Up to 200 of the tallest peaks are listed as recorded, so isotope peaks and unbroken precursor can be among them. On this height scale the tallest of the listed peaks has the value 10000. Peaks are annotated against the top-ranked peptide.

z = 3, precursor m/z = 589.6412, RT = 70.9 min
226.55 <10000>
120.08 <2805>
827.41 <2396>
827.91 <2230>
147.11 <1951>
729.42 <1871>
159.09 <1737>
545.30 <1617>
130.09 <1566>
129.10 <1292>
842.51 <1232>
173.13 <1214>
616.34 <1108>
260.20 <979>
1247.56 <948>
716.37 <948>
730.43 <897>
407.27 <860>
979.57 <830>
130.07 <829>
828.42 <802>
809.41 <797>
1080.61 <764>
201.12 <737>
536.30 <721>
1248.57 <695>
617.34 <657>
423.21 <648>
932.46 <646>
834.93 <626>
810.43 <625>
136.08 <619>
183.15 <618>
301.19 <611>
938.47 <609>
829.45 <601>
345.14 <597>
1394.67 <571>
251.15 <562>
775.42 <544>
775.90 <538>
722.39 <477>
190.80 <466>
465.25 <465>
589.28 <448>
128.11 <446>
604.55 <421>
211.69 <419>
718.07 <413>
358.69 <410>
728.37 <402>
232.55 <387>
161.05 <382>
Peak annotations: 120.08: imm(F) | 827.41: y13^2 | 827.91: y13^2 isotope | 147.11: y1 | 159.09: imm(W) | 130.09: y1-17 | 129.10: y1-18 | 260.20: y2 | 716.37: int. PLRGYE | 407.27: y3 | 828.42: y13^2 2nd isotope | 809.41: y6 | 536.30: y4 | 136.08: imm(Y) | 183.15: a2 | 938.47: y7 | 829.45: b7 | 722.39: y5
Interpretation: LPLRGYEESWEFIK
Reliability: 99%
Chemical formula: C84H123N19O23
Monoisotopic mass: 1765.9039 Da
Precursor mass error: -1.2 ppm
Cleavages seen: 8 of 13
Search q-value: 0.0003
Measured neutral mass: 1765.902 Da
Order not fixed by the main ion series: P2-E7
Probable second peptide in the scan: VTQDMLTHLLAPSVSR, charge 3, m/z 589.99; its peaks: 201.12: b2 | 545.30: y5 | 616.34: y6 | 729.42: y7 | 842.51: y8 | 979.57: y9 | 1080.61: y10

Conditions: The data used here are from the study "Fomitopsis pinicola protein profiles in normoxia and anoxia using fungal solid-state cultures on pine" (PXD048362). Material from Fomitopsis pinicola was analysed. The peptides come from proteins digested with trypsin. Mass spectrometer: Orbitrap Exploris 480.